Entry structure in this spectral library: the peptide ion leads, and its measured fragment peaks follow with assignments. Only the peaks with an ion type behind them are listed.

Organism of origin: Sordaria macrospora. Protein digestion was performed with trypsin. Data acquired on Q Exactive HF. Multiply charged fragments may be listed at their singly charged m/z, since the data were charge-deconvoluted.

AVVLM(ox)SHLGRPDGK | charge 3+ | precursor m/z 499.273
110.072 | 0.13 immonium H
129.102 | 0.08 y(1)-H2O
130.087 | 0.09 y(1)-NH3
143.118 | 1.00 a(2)
171.113 | 0.38 b(2)
187.108 | 0.08 y(2)-NH3
204.134 | 0.30 y(2)
525.278 | 0.09 y(10)-CH4SO^2+
557.279 | 0.43 y(10)^2+
629.340 | 0.33 y(6)
654.343 | 0.10 y(12)-H2O^2+
742.416 | 0.16 y(7)
966.502 | 0.12 y(9)
1226.637 | 0.67 y(11)
1261.701 | 0.53 y(12)-CH4SO
1325.702 | 0.87 y(12)
Assignment confidence: firm

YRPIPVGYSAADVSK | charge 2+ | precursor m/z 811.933
129.102 | 0.05 y(1)-H2O
130.086 | 0.02 y(1)-NH3
136.076 | 0.02 immonium Y
147.113 | 0.04 y(1)
216.135 | 0.03 y(2)-H2O
234.145 | 0.12 y(2)
303.145 | 0.07 b(2)-NH3
320.172 | 0.05 b(2)
333.212 | 0.05 y(3)
448.242 | 0.02 y(4)
508.276 | 0.02 b(9)-H2O^2+
530.309 | 0.05 b(4)
645.830 | 0.04 b(12)^2+
726.434 | 0.03 b(6)
783.460 | 0.02 b(7)
802.917 | 0.02 prec-H2O^2+
946.516 | 0.02 b(8)
1093.543 | 0.04 y(11)
1104.587 | 0.02 b(10)
1175.624 | 0.02 b(11)
1290.644 | 0.27 b(12)
1303.682 | 0.04 y(13)
1389.712 | 0.09 b(13)
1476.745 | 0.02 b(14)
1622.854 | 1.00 prec
Assignment confidence: firm